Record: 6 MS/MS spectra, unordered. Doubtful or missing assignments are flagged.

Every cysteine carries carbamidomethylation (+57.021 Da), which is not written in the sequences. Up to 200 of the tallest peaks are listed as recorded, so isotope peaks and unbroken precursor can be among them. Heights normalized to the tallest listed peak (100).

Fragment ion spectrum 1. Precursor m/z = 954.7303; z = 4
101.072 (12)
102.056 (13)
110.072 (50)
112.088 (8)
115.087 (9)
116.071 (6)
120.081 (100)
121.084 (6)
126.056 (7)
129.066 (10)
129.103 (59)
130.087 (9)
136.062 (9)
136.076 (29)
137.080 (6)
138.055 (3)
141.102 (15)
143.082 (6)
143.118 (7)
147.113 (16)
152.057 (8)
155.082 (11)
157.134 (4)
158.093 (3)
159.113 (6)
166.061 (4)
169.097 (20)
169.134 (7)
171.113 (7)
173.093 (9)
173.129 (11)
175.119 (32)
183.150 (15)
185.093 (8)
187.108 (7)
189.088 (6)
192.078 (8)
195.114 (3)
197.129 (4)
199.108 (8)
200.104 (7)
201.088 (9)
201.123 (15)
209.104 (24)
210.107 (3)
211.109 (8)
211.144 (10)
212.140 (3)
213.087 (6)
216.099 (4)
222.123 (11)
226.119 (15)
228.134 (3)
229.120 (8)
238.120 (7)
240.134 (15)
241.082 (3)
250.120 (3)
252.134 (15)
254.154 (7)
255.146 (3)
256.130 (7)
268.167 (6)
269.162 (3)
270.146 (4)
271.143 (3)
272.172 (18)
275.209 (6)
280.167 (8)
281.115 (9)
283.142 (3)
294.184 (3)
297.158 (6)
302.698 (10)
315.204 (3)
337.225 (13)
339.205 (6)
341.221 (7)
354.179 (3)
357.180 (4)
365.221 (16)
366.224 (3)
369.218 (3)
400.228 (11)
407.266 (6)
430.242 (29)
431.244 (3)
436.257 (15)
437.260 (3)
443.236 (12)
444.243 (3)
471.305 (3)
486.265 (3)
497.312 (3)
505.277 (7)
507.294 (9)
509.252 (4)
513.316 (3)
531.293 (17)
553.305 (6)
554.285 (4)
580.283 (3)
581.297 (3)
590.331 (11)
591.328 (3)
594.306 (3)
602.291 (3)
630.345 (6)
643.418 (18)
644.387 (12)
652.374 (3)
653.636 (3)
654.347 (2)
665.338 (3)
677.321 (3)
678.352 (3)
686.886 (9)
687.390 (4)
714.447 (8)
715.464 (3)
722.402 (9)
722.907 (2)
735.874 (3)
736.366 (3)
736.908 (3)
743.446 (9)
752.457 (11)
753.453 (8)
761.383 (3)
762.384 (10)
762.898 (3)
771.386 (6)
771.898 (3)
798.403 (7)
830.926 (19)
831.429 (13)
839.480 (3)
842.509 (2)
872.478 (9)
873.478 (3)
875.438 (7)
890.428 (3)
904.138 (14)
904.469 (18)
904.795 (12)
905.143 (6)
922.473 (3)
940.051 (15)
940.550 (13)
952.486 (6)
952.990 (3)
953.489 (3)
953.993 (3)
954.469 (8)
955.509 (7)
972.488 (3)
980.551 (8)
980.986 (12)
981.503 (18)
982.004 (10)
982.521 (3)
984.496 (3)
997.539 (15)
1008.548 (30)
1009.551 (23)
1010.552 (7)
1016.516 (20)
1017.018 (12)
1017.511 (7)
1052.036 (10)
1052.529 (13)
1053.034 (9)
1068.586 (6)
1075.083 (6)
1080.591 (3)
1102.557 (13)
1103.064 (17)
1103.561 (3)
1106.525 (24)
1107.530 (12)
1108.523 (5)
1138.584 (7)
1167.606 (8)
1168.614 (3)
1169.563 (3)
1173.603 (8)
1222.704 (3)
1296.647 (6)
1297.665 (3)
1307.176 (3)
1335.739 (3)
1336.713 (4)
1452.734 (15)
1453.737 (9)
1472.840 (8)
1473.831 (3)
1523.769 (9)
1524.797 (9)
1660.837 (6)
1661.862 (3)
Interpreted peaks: 175.119 y1 +R, 430.242 y4 +PGT, 531.293 y5 +T, 743.446 y7 +VL, 872.478 y8 +E, 505.277 y9²⁺ +H, 1080.591 y10 +A, 1167.606 y11 +S, 1296.647 y12 +E, 1452.734 y14 +GV, 1523.769 y15 +A, 762.384 y15²⁺, 1660.837 y16 +H, 830.926 y16²⁺, 554.285 y16³⁺, 952.486 y19²⁺ +GSV, 980.986 y20²⁺ +G, 1016.516 y21²⁺ +A, 1052.036 y22²⁺ +A, 1102.557 y23²⁺ +T, 1173.603 y25²⁺ +AA, 1307.176 y28²⁺ +PGL, 904.138 y29³⁺ +P, 189.088 b2 +TS, 1106.525 b10, 602.291 b11²⁺ +P, 735.874 b14²⁺ +PGL, 771.386 b15²⁺ +A, 158.093 y1-NH3, 972.488 y20-NH3²⁺, 270.146 b3-H2O, 357.180 b4-H3PO4, 798.403 b8-H3PO4, 1008.548 b10-H3PO4, 553.305 b11-H3PO4²⁺, 630.345 b13-H3PO4²⁺, 686.886 b14-H3PO4²⁺, 722.402 b15-H3PO4²⁺, 200.104 internal-AAG, 228.134 internal-AGV, 238.120 internal-TPG-H2O, 252.134 internal-PPG, 256.130 internal-TPG, 268.167 internal-PGL, 339.205 internal-PGLA, 365.221 internal-LPPG, 436.257 internal-PPGLA, 507.294 internal-PPGLAA, 652.374 internal-PTRSPL, 102.056 immonium E, 110.072 immonium H, 112.088 immonium R-NH3, 366.224 internal-LPPG+i, 431.244 y4+i, 437.260 internal-PPGLA+i, 687.390 b14-H3PO4²⁺+i, 722.907 b15-H3PO4²⁺+i, 831.429 y16²⁺+i, 873.478 y8+i, 904.469 y29³⁺+i, 952.990 y19²⁺+i, 953.489 y19²⁺+2i, 953.993 y19²⁺+3i, 1009.551 b10-H3PO4+i, 1010.552 b10-H3PO4+2i, 1017.018 y21²⁺+i, 1017.511 y21²⁺+2i, 1052.529 y22²⁺+i, 1053.034 y22²⁺+2i, 1103.064 y23²⁺+i, 1103.561 y23²⁺+2i, 1107.530 b10+i, 1168.614 y11+i, 1453.737 y14+i
Top candidate: TSVS(ph)PTRSPLPPGLAATAAGGSVHAGVESAHEVLTPGTR
Certainty: 0.45
Next best: TSVSPTRS(ph)PLPPGLAATAAGGSVHAGVESAHEVLTPGTR, 0.35; TS(ph)VSPTRSPLPPGLAATAAGGSVHAGVESAHEVLTPGTR, 0.10

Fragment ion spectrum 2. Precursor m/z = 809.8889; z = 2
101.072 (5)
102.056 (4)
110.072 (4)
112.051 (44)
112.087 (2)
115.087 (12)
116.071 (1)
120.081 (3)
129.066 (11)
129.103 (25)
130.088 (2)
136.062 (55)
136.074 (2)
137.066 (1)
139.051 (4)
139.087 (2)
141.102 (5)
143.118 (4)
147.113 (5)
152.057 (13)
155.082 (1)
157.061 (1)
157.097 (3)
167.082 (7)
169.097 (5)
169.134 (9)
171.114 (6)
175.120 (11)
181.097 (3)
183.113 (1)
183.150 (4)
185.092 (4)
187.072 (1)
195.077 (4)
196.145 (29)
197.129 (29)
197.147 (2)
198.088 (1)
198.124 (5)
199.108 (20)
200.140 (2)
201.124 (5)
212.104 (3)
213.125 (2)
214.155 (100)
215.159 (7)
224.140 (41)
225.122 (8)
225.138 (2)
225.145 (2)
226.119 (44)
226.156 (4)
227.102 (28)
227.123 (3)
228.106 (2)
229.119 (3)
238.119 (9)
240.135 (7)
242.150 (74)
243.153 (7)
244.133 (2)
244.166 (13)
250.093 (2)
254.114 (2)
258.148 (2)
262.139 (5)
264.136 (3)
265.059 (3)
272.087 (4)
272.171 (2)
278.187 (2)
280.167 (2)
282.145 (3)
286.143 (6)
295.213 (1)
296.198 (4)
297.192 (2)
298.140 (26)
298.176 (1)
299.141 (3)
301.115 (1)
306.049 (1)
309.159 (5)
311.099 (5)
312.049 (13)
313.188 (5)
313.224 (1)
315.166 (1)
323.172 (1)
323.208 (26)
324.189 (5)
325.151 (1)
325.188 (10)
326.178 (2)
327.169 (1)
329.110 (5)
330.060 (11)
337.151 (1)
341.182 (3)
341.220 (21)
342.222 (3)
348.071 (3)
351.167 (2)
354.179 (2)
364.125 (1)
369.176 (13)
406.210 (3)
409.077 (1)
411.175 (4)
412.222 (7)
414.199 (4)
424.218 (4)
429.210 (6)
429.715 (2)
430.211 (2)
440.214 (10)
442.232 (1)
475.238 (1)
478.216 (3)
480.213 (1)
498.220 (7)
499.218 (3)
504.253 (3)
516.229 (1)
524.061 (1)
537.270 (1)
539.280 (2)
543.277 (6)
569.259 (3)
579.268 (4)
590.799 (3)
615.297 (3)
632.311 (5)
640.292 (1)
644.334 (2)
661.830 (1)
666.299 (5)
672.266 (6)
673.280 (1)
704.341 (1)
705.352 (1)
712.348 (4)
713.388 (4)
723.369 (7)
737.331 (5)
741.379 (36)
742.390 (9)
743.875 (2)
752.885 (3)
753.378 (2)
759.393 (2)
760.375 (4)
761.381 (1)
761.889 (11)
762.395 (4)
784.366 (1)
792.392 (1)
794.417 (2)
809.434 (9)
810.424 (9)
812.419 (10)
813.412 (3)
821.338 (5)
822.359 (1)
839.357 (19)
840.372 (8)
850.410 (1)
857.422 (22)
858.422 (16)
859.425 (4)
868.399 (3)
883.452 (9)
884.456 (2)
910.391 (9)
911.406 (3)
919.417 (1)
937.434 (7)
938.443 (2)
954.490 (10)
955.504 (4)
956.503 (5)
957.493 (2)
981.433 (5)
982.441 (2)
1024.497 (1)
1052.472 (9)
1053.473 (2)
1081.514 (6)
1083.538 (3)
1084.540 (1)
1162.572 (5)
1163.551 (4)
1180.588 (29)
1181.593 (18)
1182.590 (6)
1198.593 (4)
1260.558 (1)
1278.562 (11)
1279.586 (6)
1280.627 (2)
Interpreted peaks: 147.113 y1 +K, 244.166 y2 +P, 839.357 y7, 910.391 y8 +A, 981.433 y9 +A, 1052.472 y10 +A, 1278.562 y12 +PE, 242.150 b2 +QI, 341.220 b3 +V, 129.103 y1-H2O, 130.088 y1-NH3, 226.156 y2-H2O, 313.188 y3-H3PO4, 442.232 y4-H3PO4, 543.277 y5-H3PO4, 741.379 y7-H3PO4, 821.338 y7-H2O, 411.175 y7-H2O²⁺, 812.419 y8-H3PO4, 883.452 y9-H3PO4, 954.490 y10-H3PO4, 1083.538 y11-H3PO4, 1180.588 y12-H3PO4, 1260.558 y12-H2O, 590.799 y12-H3PO4²⁺, 224.140 b2-H2O, 225.122 b2-NH3, 323.208 b3-H2O, 324.189 b3-NH3, 101.072 a1, 214.155 a2, 313.224 a3, 240.135 internal-AAP, 298.140 internal-PEA, 341.182 internal-AAPT, 369.176 internal-PEAA, 440.214 internal-PEAAA, 537.270 internal-PEAAAP, 102.056 immonium E, 215.159 a2+i, 225.145 b2-H2O+i, 243.153 b2+i, 299.141 internal-PEA+i, 342.222 b3+i, 884.456 y9-H3PO4+i, 982.441 y9+i, 1053.473 y10+i, 1084.540 y11-H3PO4+i, 1181.593 y12-H3PO4+i, 1182.590 y12-H3PO4+2i
Top candidate: QIVPEAAAPTTES(ph)PK
Certainty: 0.95
Next best: none close
Modifications: phosphorylation on S13
Chemical formula: C67H112N17O27P
Monoisotopic mass: 1617.7651 Da
Error: -1.2 ppm
Bonds covered: 8 of 14

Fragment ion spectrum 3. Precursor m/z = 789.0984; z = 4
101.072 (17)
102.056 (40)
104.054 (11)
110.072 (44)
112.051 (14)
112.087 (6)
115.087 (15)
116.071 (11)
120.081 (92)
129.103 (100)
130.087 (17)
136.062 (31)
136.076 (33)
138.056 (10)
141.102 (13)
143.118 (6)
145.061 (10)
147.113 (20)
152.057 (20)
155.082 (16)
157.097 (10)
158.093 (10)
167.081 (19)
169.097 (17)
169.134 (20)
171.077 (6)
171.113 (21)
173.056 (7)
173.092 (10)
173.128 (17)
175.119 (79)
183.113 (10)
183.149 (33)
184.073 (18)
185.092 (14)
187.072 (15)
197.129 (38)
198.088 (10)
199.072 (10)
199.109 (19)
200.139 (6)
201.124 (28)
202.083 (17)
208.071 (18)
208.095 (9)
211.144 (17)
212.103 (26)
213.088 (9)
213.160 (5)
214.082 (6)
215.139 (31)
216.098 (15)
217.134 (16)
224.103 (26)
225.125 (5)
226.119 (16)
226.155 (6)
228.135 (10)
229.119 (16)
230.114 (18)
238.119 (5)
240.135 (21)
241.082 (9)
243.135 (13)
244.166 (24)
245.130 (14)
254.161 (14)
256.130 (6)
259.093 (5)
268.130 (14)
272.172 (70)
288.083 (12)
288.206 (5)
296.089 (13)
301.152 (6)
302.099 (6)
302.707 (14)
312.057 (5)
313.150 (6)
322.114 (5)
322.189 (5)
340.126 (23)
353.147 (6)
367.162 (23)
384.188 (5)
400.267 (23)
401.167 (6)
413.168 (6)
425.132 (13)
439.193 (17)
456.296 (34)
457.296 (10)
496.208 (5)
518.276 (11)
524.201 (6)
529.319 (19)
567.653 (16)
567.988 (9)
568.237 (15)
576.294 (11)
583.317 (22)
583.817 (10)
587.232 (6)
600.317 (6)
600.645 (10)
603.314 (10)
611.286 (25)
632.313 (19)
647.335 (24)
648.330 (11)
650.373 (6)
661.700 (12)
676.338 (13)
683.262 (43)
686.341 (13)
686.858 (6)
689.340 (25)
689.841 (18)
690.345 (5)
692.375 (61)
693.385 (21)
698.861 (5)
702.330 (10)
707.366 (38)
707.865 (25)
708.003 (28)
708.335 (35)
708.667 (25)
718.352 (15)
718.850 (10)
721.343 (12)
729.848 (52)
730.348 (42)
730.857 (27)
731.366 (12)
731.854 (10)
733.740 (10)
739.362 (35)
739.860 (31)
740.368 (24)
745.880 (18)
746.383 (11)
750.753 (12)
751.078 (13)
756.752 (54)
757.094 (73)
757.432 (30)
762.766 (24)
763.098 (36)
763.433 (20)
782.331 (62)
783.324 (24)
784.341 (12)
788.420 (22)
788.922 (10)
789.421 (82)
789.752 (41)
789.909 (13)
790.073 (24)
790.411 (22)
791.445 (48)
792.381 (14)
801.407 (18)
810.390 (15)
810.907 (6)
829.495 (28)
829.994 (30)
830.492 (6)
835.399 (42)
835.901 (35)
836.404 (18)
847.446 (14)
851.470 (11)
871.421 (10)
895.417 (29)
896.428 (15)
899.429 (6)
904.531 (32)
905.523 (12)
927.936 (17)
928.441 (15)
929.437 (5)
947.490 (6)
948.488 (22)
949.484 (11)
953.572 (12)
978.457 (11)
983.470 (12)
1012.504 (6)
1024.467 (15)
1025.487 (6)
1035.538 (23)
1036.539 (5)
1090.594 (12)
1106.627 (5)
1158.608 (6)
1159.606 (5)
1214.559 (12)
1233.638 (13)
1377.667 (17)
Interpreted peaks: 175.119 y1 +R, 272.172 y2 +P, 400.267 y3 +K, 529.319 y4 +E, 692.375 y5 +Y, 791.445 y6 +V, 904.531 y7 +I, 1090.594 y9 +GE, 603.314 y10²⁺ +D, 1377.667 y12 +GD, 689.340 y12²⁺, 745.880 y13²⁺ +I, 810.390 y14²⁺ +E, 340.126 b3 +SDH, 439.193 b4 +V, 568.237 b5 +E, 683.262 b6 +D, 782.331 b7 +V, 895.417 b8 +L, 1024.467 b9 +E, 158.093 y1-NH3, 254.161 y2-H2O, 801.407 y14-H2O²⁺, 322.114 b3-H2O, 783.324 b14-H3PO4²⁺, 288.083 internal-GDD, 302.099 internal-DGE, 401.167 internal-IGDD, 102.056 immonium E, 110.072 immonium H, 112.087 immonium R-NH3, 136.076 immonium Y, 689.841 y12²⁺+i, 690.345 y12²⁺+2i, 746.383 y13²⁺+i, 896.428 b8+i
Top candidate: SDHVEDVLEES(ph)DVEIGDDGEIVYEKPR
Certainty: 0.99
Next best: none close
Modifications: phosphorylation on S11
Chemical formula: C130H202N33O56P
Monoisotopic mass: 3152.3711 Da
Error: -2.1 ppm
Bonds covered: 19 of 26

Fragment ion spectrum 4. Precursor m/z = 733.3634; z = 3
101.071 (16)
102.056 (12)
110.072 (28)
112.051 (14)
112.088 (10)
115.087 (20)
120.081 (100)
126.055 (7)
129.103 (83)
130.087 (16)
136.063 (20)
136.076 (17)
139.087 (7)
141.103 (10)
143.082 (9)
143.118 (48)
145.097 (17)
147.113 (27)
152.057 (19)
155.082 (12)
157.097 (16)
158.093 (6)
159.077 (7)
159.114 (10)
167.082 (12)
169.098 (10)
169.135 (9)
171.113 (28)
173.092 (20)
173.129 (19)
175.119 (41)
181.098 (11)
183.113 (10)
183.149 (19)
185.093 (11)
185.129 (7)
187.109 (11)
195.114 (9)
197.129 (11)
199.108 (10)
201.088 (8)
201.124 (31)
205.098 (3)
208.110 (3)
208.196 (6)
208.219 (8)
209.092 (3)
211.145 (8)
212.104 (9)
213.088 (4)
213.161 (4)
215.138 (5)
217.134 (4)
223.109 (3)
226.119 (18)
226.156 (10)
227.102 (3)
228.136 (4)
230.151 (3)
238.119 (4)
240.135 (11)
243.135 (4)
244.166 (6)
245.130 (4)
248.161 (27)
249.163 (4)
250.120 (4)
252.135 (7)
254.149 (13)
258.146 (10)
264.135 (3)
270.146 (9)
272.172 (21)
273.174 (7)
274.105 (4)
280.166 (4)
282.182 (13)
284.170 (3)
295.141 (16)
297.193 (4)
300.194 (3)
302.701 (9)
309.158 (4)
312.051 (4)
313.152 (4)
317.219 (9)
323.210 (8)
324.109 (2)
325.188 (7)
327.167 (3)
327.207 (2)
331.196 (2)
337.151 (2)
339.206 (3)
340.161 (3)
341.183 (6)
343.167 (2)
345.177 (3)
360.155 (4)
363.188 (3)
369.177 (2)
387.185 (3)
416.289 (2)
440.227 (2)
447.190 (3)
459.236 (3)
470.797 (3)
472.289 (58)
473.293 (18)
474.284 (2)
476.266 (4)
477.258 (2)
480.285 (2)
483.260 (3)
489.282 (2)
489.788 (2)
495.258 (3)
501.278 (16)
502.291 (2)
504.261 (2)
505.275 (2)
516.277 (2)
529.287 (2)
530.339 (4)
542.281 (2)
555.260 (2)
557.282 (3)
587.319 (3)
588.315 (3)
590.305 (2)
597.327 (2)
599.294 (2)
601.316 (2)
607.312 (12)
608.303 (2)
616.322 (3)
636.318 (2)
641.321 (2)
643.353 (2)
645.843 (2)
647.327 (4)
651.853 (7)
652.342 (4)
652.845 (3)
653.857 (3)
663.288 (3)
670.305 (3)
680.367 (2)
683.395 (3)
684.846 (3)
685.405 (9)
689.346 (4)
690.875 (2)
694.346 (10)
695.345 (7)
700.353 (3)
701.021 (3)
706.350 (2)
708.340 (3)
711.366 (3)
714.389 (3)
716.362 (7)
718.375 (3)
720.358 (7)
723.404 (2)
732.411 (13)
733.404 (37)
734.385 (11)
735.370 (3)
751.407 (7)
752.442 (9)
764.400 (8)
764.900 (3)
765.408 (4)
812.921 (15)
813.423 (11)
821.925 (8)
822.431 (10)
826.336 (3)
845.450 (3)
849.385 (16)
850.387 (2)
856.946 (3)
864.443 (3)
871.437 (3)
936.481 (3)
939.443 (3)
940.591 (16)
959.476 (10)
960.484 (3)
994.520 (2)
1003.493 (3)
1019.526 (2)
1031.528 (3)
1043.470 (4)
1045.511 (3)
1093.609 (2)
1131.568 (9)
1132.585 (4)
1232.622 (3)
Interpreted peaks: 147.113 y1 +K, 248.161 y2 +T, 363.188 y3 +D, 607.312 y5 +PF, 694.346 y6 +S, 822.431 y7 +K, 201.124 b2 +IS, 300.194 b3 +V, 505.275 b11²⁺, 129.103 y1-H2O, 130.087 y1-NH3, 230.151 y2-H2O, 345.177 y3-H2O, 173.092 y3-H2O²⁺, 821.925 y16-H3PO4²⁺, 183.113 b2-H2O, 282.182 b3-H2O, 173.129 a2, 240.135 internal-SVA-H2O, 258.146 internal-SVA, 323.210 internal-PPK, 360.155 internal-PFD, 447.190 internal-SPFD, 495.258 internal-PPKGD, 120.081 immonium F, 249.163 y2+i, 695.345 y6+i
Top candidate: ISVASPPKGDGSS(ph)IKSPFDTK
Certainty: 0.45
Next best: ISVASPPKGDGS(ph)SIKSPFDTK, 0.25; ISVAS(ph)PPKGDGSSIKSPFDTK, 0.15

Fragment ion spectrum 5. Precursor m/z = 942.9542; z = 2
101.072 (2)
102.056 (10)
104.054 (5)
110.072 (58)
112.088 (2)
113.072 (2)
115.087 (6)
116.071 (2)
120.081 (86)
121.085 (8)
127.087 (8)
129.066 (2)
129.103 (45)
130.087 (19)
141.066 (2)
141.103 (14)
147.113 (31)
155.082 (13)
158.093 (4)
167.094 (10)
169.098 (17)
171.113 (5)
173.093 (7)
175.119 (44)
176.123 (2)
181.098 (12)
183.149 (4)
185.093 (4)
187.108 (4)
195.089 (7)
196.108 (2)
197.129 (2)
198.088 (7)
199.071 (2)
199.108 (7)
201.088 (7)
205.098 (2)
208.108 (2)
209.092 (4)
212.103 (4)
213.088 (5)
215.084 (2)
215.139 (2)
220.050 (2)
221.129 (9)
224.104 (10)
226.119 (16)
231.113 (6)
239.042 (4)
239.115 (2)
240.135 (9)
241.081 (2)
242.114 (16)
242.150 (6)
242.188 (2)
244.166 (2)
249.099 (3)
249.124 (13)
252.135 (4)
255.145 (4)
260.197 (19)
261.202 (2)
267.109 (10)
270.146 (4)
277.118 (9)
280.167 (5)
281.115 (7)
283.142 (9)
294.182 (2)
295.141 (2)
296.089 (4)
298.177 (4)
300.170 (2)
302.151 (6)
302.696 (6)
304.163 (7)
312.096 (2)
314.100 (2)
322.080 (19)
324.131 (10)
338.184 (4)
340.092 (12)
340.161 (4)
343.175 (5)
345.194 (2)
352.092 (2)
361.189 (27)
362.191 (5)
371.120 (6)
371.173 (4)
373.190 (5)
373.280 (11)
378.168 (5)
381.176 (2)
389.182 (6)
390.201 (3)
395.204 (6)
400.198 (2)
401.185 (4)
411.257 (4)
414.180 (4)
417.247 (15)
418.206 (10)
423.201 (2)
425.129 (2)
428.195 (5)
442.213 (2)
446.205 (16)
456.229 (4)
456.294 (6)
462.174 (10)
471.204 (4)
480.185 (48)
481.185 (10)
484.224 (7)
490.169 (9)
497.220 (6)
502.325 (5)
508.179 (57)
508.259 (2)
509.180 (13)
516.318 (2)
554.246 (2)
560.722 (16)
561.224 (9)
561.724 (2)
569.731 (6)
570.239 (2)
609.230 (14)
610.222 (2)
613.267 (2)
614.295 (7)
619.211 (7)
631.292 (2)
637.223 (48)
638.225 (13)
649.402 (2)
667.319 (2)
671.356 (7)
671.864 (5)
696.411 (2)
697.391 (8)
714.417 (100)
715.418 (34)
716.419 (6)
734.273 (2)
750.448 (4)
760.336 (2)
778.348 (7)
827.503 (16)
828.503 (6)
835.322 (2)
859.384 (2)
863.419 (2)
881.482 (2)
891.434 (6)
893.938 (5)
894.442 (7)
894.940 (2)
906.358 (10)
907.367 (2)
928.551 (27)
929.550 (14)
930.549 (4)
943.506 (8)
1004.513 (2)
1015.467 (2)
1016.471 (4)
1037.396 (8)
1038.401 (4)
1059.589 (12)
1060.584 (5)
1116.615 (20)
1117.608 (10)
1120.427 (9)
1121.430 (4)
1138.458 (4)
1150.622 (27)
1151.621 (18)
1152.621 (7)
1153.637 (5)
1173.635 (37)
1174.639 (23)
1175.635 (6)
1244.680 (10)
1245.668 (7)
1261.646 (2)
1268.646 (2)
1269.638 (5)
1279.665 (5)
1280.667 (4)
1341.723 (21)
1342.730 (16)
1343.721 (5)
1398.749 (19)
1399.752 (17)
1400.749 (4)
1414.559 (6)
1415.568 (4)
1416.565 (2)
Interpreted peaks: 175.119 y1 +R, 304.163 y2 +E, 417.247 y3 +L, 516.318 y4 +V, 714.417 y6 +PT, 827.503 y7 +I, 928.551 y8 +T, 1059.589 y9 +M, 1116.615 y10 +G, 1173.635 y11 +G, 1244.680 y12 +A, 1341.723 y13 +P, 1398.749 y14 +G, 239.042 b2 +S(ph)A, 340.092 b3 +T, 158.093 y1-NH3, 696.411 y6-H2O, 697.391 y6-NH3, 141.066 b2-H3PO4, 242.114 b3-H3PO4, 322.080 b3-H2O, 389.182 b4-H3PO4, 446.205 b5-H3PO4, 614.295 b7-H3PO4, 859.384 b10-H3PO4, 312.096 a3, 226.119 internal-GPA, 280.167 internal-PTV-H2O, 283.142 internal-GPAG, 298.177 internal-PTV, 302.151 internal-FGP, 373.190 internal-FGPA, 414.180 internal-PAGGM, 102.056 immonium E, 104.054 immonium M, 112.088 immonium R-NH3, 120.081 immonium F, 121.085 immonium F+i, 176.123 y1+i, 715.418 y6+i, 716.419 y6+2i, 828.503 y7+i, 929.550 y8+i, 930.549 y8+2i, 1060.584 y9+i, 1174.639 y11+i, 1175.635 y11+2i, 1342.730 y13+i, 1399.752 y14+i, 1400.749 y14+2i
Top candidate: S(ph)ATFGPAGGMTIPTVLER
Certainty: 0.85
Next best: SAT(ph)FGPAGGMTIPTVLER, 0.10
Modifications: phosphorylation on S1
Chemical formula: C79H130N21O28PS
Monoisotopic mass: 1883.8853 Da
Error: +4.6 ppm
Bonds covered: 15 of 17

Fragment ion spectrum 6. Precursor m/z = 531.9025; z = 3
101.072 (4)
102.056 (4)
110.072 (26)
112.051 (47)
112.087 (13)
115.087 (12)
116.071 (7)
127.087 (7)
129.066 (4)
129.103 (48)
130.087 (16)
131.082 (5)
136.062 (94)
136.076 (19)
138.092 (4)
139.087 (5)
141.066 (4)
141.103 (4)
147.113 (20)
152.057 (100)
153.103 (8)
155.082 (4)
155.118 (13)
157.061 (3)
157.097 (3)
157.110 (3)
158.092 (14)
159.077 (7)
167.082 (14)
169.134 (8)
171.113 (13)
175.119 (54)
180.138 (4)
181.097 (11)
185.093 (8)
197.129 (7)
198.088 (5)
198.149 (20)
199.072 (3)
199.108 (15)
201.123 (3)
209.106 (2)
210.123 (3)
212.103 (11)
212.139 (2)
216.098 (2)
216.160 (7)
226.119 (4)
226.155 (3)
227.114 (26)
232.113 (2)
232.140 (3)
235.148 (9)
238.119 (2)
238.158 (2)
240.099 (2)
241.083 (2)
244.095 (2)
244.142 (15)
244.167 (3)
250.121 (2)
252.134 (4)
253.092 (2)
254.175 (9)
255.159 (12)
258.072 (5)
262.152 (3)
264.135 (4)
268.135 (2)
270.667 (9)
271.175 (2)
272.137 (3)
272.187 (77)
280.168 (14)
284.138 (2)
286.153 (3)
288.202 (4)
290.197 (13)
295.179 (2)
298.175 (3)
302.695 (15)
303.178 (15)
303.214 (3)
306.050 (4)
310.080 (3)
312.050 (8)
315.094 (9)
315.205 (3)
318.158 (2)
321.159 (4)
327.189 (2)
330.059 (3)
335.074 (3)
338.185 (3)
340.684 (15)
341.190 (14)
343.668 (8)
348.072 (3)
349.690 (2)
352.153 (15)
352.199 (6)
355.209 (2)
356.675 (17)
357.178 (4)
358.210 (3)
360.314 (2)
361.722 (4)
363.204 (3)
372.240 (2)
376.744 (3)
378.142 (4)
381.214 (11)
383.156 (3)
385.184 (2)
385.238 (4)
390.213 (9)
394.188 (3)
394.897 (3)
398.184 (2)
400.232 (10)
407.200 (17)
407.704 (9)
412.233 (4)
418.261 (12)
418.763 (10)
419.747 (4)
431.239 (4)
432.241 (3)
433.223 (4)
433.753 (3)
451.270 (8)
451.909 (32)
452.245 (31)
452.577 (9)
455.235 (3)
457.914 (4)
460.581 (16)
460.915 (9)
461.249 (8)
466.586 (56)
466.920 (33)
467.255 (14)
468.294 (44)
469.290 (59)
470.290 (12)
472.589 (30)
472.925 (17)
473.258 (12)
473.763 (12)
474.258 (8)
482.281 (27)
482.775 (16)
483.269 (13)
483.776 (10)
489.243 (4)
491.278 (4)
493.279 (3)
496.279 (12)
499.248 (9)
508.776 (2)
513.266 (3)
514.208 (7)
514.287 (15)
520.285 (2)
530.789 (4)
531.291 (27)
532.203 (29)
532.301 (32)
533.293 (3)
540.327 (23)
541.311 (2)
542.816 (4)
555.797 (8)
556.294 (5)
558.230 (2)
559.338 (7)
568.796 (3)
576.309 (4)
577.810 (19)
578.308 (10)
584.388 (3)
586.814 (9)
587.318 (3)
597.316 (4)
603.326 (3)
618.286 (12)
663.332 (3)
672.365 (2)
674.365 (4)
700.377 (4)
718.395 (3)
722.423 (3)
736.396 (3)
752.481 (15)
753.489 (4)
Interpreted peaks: 175.119 y1 +R, 338.185 y2 +Y, 451.270 y3 +I, 244.142 b2 +SR, 341.190 b3 +P, 455.235 b4 +N, 157.110 y1-H2O, 158.092 y1-NH3, 321.159 y2-NH3, 520.285 y4-H3PO4, 718.395 y6-H3PO4, 227.114 b2-NH3, 340.684 b6-H3PO4²⁺, 499.248 prec-H3PO4³⁺, 112.087 immonium R-NH3, 136.076 immonium Y
Top candidate: SRPNS(ph)RPTS(ph)IYR
Certainty: 0.40
Next best: SRPNS(ph)RPT(ph)SIYR, 0.20; S(ph)RPNSRPTS(ph)IYR, 0.10; SRPNS(ph)RPTSIY(ph)R, 0.05

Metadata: This sample is of Neurospora crassa origin. The protein sample was treated with trypsin for digestion. Instrument of acquisition: Q Exactive.